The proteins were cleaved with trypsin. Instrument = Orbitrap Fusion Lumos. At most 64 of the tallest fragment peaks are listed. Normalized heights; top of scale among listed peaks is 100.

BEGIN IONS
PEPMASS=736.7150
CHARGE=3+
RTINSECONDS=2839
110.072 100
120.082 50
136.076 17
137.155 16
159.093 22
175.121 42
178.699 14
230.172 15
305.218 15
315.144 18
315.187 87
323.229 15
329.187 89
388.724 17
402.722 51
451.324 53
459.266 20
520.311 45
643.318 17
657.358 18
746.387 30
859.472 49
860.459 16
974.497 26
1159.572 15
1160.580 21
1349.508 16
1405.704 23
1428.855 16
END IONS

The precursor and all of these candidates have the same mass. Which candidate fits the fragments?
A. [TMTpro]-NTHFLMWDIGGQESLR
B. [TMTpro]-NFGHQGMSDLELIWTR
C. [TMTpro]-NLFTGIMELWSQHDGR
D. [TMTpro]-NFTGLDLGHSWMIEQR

Selected: A, [TMTpro]-NTHFLMWDIGGQESLR. b and y ion matches: 9 for A, 1 for B, 1 for C and 1 for D.

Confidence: 99%
Annotated peaks: y1 175.121, y7 746.387, y8 859.472, y9 974.497, y10 1160.580, b2 520.311, b3 2+ 329.187, b4 2+ 402.722, b5 2+ 459.266, imm H 110.072, imm F 120.082, imm W 159.093, cleaved tag 305.218